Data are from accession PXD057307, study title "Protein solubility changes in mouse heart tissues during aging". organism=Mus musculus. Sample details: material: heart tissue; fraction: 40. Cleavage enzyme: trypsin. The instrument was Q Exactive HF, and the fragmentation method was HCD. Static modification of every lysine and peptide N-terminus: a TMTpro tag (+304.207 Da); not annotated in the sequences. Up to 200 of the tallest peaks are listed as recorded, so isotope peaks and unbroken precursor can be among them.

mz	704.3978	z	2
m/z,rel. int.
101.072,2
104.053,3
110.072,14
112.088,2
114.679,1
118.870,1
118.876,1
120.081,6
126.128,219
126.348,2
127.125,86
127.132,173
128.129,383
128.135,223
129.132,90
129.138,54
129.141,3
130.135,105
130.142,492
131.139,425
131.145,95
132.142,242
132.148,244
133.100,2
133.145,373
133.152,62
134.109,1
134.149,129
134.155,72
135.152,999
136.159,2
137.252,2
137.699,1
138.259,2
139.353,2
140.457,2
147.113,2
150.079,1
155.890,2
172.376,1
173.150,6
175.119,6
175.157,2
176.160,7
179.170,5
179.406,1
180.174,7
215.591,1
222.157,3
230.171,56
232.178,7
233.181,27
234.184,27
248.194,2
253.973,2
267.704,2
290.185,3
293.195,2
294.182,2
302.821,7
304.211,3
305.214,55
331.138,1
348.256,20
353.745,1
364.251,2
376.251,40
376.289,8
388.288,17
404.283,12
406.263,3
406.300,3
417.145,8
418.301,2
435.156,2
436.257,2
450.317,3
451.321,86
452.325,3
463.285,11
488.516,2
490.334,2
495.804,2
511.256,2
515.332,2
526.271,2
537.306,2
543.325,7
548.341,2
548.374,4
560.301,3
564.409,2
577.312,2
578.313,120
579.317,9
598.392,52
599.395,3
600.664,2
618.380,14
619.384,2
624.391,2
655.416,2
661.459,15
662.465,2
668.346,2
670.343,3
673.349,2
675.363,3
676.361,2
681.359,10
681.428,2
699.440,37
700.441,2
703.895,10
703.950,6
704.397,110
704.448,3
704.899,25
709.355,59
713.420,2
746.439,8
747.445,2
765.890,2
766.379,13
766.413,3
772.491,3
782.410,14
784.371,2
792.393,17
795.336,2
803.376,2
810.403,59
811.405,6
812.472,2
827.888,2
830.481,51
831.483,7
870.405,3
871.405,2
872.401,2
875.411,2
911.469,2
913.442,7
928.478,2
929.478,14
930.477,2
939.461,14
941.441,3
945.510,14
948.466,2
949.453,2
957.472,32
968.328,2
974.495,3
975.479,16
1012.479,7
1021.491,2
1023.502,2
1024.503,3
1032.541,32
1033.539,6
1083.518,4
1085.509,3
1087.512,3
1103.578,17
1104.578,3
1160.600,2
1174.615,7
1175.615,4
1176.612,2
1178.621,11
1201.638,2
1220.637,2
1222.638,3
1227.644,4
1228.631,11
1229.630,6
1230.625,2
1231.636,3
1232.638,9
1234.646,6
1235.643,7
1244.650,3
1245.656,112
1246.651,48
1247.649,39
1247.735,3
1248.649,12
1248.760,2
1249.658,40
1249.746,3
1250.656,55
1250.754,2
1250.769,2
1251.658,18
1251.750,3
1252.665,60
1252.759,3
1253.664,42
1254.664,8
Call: ASDMTFK
Reliability: 99%
Other candidates: none in contention
Formula: C50[13C]14H104N10[15N]4O18S
Error: +6.1 ppm
Protein match: Myosin-6 (Myh6, Q02566)
Protein positions: 544-550
Measured neutral mass: 1406.781 Da
Peak labels:
  451.32 y1
  598.39 y2
  699.44 y3
  830.48 y4
  945.51 y5
  1032.54 y6
  376.25 b1
  463.29 b2
  578.31 b3
  709.36 b4
  810.40 b5
  957.47 b6
  681.43 y3-H2O
  812.47 y4-H2O
  928.48 y5-NH3
  560.30 b3-H2O
  792.39 b5-H2O
  939.46 b6-H2O
  348.26 a1
  681.36 a4
  782.41 a5
  929.48 a6
  704.40 prec^2
  435.16 internal SDMT
  104.05 immonium M
  120.08 immonium F
  305.21 tag ion
  126.13 reporter
  127.13 reporter
  127.13 reporter
  128.13 reporter
  128.14 reporter
  129.13 reporter
  129.14 reporter
  129.14 reporter
  130.14 reporter
  130.14 reporter
  131.14 reporter
  131.15 reporter
  132.14 reporter
  132.15 reporter
  133.15 reporter
  133.15 reporter
  134.15 reporter
  134.16 reporter
  135.15 reporter
  452.33 y1+i
  579.32 b3+i
  599.40 y2+i
  700.44 y3+i
  704.90 prec^2+i
  811.41 b5+i
  831.48 y4+i
  930.48 a6+i
  1033.54 y6+i